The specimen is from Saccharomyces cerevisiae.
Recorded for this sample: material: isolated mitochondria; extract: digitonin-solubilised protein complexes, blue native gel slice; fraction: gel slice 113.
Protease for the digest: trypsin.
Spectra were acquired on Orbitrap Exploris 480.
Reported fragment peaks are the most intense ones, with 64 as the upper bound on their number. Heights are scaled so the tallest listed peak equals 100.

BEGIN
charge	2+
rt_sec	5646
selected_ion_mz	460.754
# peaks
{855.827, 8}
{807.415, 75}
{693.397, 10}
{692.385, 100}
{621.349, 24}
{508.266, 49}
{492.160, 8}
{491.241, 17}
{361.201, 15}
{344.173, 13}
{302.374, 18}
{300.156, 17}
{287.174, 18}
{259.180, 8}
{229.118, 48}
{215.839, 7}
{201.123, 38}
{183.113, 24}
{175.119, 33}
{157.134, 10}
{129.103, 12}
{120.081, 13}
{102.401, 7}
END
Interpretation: LDALFWR
Probability: 99%
Modifications: none | Monoisotopic mass: 919.4916 Da | Explained intensity: 77% | Protein's organism: Saccharomyces cerevisiae | Precursor neutral mass: 919.493 Da | Order not fixed by the main ion series: none
Fragment annotation:
y1: 175.119
y2: 361.201
y3: 508.266
y4: 621.349
y5: 692.385
y6: 807.415
b2: 229.118
b3: 300.156
y2-NH3: 344.173
y3-NH3: 491.241
a2: 201.123
imm. F: 120.081